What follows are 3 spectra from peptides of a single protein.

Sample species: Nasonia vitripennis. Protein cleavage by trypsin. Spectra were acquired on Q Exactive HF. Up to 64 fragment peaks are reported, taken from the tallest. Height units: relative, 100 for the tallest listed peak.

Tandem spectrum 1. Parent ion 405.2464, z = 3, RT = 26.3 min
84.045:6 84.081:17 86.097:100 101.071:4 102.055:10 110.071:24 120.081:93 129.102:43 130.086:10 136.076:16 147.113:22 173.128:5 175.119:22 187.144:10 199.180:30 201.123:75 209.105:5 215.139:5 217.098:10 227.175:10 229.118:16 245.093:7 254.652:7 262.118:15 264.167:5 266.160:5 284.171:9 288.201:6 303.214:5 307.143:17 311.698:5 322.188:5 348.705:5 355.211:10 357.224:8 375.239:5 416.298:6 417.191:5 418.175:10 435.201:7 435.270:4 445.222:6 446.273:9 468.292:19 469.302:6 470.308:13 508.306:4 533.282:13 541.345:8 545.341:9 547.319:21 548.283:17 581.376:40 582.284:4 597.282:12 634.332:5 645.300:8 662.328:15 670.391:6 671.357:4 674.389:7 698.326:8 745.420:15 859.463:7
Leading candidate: IIKNPTTASLR
Certainty: 99%
Fragment assignments:
84.08 K-NH3 immonium
86.10 L/I immonium
175.12 y(1)
199.18 a(2)
227.18 b(2)
288.20 y(2)
357.22 y(3)-H2O
375.24 y(3)
446.27 y(4)
547.32 y(5)
745.42 y(7)
859.46 y(8)
Apparently also in the isolation window: RVTLAEELKR, 3+, precursor 405.58. Ions: y(2) 303.21, y(3) 416.30, b(4) 470.31, b(5) 541.35, y(4) 545.34, b(6) 670.39

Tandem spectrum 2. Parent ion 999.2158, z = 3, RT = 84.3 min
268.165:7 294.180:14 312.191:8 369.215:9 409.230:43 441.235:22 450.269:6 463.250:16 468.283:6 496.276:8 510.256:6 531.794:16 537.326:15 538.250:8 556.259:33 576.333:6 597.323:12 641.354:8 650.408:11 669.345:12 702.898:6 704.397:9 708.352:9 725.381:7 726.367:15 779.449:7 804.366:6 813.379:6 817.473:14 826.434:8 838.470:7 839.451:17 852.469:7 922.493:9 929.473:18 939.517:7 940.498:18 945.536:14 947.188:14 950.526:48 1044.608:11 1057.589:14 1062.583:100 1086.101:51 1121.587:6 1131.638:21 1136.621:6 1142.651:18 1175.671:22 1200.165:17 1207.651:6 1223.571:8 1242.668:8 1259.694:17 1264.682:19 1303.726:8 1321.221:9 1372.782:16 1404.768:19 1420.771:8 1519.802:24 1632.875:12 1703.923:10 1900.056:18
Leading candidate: GVPTLEDLGITPVAIDTQLPWEIKPHR
Certainty: 99%
Fragment assignments:
268.17 int(PVA)
294.18 int(PTL-H2O)
312.19 int(PTL)
369.22 int(GITP)
409.23 y(3)
441.24 int(PTLE)
450.27 b(5)-H2O
468.28 b(5)
496.28 int(PVAID)
531.79 y(8)^2
537.33 y(4)
556.26 int(PTLED)
597.32 b(6)
650.41 y(5)
669.35 int(PTLEDL)
702.90 y(11)^2
779.45 y(6)
852.47 y(14)^2
947.19 y(25)^3
950.53 y(16)^2
1057.59 y(18)^2
1062.58 y(8)
1086.10 y(19)^2
1142.65 y(20)^2
1175.67 y(9)
1200.17 y(21)^2
1264.68 y(22)^2
1303.73 y(10)
1321.22 y(23)^2
1404.77 y(11)
1519.80 y(12)
1632.88 y(13)
1703.92 y(14)
1900.06 y(16)

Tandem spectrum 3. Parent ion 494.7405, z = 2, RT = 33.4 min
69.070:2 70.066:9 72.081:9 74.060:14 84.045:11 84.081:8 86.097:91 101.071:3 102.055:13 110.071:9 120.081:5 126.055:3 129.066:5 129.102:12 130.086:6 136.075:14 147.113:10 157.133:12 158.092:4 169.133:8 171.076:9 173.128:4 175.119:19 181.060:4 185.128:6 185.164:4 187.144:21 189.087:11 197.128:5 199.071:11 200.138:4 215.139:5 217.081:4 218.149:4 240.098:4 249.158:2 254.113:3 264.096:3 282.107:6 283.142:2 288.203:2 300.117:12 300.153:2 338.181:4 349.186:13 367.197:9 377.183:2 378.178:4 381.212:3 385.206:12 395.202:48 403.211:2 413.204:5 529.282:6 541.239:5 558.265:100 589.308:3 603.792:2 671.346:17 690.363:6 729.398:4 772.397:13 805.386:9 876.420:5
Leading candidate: ESTIYGYR
Certainty: 99%
Fragment assignments:
74.06 T immonium
84.05 E-H2O immonium
86.10 L/I immonium
102.06 a(1)
136.08 Y immonium
158.09 y(1)-NH3
175.12 y(1)
187.14 int(TI-CO)
189.09 a(2)
197.13 int(TI-H2O)
199.07 b(2)-H2O
215.14 int(TI)
217.08 b(2)
300.12 b(3)-H2O
338.18 y(2)
378.18 y(3)-NH3
395.20 y(3)
413.20 b(4)-H2O
541.24 y(4)-NH3
558.27 y(4)
671.35 y(5)
772.40 y(6)

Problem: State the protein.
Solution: NADH dehydrogenase [ubiquinone] 1 alpha subcomplex subunit 9, mitochondrial (100117594, A0A7M6W8F5).

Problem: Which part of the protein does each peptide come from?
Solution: IIKNPTTASLR (36-46), ESTIYGYR (300-307), GVPTLEDLGITPVAIDTQLPWEIKPHR (353-379).

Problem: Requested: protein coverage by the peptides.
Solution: They account for 46 of the protein's 407 residues (11%).